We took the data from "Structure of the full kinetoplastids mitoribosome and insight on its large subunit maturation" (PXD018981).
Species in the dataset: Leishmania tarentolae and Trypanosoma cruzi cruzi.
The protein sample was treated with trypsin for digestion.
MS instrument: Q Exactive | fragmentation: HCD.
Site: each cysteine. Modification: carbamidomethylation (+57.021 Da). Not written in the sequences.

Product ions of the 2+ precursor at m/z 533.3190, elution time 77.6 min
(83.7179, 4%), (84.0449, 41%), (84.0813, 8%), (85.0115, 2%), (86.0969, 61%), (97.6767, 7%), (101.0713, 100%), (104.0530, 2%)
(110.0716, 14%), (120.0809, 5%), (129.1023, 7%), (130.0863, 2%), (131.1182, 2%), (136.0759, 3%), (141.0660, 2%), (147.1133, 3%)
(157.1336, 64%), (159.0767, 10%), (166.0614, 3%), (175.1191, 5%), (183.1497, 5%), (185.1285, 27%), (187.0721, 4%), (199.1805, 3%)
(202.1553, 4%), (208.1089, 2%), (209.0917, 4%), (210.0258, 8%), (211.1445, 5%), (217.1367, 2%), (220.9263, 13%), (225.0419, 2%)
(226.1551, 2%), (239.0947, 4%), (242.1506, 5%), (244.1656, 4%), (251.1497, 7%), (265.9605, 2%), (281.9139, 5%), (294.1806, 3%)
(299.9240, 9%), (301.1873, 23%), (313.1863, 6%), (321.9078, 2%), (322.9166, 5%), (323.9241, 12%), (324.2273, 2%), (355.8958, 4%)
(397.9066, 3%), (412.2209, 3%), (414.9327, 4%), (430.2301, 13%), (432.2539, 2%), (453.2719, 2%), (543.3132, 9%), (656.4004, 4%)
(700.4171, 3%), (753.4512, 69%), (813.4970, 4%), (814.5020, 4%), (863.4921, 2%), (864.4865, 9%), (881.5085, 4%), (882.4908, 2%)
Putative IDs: {"ALQPLIEGPK": "99%"}
Chemical formula: C49H84N12O14
Mass error: +0.4 ppm
Bond coverage: 8 of 9
Taxon: Leishmania tarentolae
Order not fixed by the main ion series: A1-L2
Peak labels: 147.1133 -> y(1), 244.1656 -> y(2), 301.1873 -> y(3), 430.2301 -> y(4), 543.3132 -> y(5), 656.4004 -> y(6), 753.4512 -> y(7), 881.5085 -> y(8), 185.1285 -> b(2), 313.1863 -> b(3), 129.1023 -> y(1)-H2O, 130.0863 -> y(1)-NH3, 226.1551 -> y(2)-H2O, 412.2209 -> y(4)-H2O, 863.4921 -> y(8)-H2O, 864.4865 -> y(8)-NH3, 432.2539 -> y(8)-H2O^2, 157.1336 -> a(2), 159.0767 -> internal EG-CO, 183.1497 -> internal PL-CO, 187.0721 -> internal EG, 211.1445 -> internal PL, 242.1506 -> internal LQ, 324.2273 -> internal PLI, 453.2719 -> internal PLIE, 84.0449 -> imm E-H2O, 84.0813 -> imm K-NH3, 86.0969 -> imm L/I, 101.0713 -> imm Q